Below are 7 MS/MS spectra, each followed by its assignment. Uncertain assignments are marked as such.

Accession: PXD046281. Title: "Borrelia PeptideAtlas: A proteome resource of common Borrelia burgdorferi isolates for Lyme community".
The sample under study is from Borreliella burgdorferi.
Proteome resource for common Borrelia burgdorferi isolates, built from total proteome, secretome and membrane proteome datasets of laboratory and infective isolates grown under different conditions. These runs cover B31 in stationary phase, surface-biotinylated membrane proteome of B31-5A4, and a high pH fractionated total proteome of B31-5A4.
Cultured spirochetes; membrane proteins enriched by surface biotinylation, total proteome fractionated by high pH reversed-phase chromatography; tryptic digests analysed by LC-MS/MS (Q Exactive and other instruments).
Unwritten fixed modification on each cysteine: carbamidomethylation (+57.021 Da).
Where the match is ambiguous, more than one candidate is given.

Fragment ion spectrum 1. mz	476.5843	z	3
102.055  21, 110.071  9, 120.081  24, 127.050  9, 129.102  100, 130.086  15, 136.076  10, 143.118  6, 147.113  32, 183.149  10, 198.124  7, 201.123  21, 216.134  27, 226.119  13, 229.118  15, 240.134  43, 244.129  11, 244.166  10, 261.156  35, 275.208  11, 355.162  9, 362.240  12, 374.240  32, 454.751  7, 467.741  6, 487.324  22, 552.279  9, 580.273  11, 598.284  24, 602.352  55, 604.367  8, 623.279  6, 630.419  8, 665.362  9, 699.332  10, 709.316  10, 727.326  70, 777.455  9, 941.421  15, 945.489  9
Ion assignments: no ion series assigned
First choice: no reliable match

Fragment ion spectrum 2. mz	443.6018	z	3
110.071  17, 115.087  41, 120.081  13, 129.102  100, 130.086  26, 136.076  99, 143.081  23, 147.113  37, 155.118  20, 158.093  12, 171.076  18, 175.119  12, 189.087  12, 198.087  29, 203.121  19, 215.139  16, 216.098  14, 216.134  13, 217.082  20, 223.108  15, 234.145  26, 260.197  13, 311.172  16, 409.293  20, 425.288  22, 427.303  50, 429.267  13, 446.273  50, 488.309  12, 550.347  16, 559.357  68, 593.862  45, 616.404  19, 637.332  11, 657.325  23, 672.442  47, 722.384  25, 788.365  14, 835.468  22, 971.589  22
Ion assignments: 147.113 = y_1, 260.197 = y_2, 488.309 = y_4, 616.404 = y_5, 971.589 = y_9, 550.347 = y_10 2+, 593.862 = y_11 2+, 129.102 = y_1-H2O, 130.086 = y_1-NH3
First choice: (+42.01)-VSKGNALKEVLK as its M+1 isotope
Confidence: fairly confident

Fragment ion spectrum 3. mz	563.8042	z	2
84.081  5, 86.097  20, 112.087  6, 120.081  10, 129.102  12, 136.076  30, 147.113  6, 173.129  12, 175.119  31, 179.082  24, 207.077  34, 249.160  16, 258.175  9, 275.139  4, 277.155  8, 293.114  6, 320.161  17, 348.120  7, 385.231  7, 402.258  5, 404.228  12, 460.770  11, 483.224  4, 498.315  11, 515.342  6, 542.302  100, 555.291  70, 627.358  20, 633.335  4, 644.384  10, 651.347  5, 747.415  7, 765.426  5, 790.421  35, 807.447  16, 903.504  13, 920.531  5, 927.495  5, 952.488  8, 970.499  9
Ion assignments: 175.119 = y_1, 402.258 = y_3, 515.342 = y_4, 258.175 = y_4 2+, 644.384 = y_5, 807.447 = y_6, 404.228 = y_6 2+, 920.531 = y_7, 460.770 = y_7 2+, 385.231 = y_3-NH3, 498.315 = y_4-NH3, 627.358 = y_5-NH3, 790.421 = y_6-NH3, 903.504 = y_7-NH3, 86.097 = immonium L/I, 112.087 = immonium R-NH3, 136.076 = immonium Y
First choice: (+42.01)-YLYEIARR as its M+1 isotope
Confidence: fairly confident

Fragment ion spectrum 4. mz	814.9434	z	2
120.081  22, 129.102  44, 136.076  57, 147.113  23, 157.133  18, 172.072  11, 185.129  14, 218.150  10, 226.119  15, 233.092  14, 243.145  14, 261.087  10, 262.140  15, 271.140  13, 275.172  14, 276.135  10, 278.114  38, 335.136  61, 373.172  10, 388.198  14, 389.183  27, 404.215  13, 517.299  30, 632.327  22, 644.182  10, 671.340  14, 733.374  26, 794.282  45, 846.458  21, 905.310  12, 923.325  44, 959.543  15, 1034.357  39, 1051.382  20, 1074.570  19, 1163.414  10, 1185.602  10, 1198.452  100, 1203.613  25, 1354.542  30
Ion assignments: no ion series assigned
First choice: no peptide assigned

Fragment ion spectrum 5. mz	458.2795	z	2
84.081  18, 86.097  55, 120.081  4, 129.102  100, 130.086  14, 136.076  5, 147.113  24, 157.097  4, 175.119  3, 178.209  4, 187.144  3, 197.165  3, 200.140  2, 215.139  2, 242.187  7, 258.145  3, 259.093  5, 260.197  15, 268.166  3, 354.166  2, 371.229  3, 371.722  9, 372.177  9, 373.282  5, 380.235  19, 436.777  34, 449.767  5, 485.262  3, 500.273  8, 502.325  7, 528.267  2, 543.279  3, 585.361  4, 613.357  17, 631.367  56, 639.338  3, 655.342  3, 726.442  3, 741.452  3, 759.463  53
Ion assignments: 147.113 = y_1, 260.197 = y_2, 373.282 = y_3, 502.325 = y_4, 631.367 = y_5, 759.463 = y_6, 380.235 = y_6 2+, 129.102 = y_1-H2O, 130.086 = y_1-NH3, 242.187 = y_2-H2O, 613.357 = y_5-H2O, 741.452 = y_6-H2O, 371.229 = y_6-H2O 2+, 371.722 = y_6-NH3 2+, 258.145 = KE internal, 259.093 = EE internal, 354.166 = EEI-H2O internal, 372.177 = EEI internal, 485.262 = EEIL internal, 500.273 = KEEI internal, 84.081 = immonium K-NH3, 86.097 = immonium L/I
First choice: (+42.01)-IKEEILK as its M+1 isotope
Confidence: fairly confident

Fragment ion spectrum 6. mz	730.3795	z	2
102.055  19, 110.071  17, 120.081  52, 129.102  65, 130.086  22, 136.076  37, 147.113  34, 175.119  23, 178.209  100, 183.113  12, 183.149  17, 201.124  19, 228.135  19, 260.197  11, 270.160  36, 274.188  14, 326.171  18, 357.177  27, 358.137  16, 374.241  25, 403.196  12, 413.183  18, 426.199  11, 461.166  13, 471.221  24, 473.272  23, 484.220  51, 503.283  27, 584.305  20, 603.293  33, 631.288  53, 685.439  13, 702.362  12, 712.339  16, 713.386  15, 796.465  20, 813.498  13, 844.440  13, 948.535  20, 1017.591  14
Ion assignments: no ion series assigned
First choice: no peptide assigned

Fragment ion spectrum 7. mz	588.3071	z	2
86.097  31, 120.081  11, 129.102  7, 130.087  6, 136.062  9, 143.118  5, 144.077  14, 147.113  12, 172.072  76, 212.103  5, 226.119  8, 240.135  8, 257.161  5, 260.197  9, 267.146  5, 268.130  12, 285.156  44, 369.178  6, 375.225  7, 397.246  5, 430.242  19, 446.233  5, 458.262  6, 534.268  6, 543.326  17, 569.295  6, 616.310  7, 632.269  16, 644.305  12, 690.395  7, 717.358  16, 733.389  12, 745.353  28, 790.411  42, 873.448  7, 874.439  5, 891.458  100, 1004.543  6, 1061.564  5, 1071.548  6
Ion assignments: no ion series assigned
First choice: no reliable match